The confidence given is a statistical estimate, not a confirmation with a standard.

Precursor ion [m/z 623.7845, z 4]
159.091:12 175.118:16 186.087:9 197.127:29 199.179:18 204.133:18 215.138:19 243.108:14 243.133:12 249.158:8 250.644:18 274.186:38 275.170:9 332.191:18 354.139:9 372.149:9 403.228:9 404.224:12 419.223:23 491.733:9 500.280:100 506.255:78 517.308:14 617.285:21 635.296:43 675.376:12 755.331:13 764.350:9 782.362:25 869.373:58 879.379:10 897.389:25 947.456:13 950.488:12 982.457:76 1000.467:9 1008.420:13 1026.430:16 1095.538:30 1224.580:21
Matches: none found
Precursor neutral mass: 2491.109 Da

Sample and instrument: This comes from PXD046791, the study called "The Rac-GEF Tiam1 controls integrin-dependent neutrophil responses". Sampled organism(s): Mus musculus. Sample details: material: neutrophils; treatment: fMLP; bait GST-Rac1-G15A; extract: GST-Rac1-G15A pull-down, high-pH reversed-phase fractions. Protein cleavage by trypsin. The measurements used Orbitrap Fusion Lumos as the mass spectrometer and HCD for fragmentation.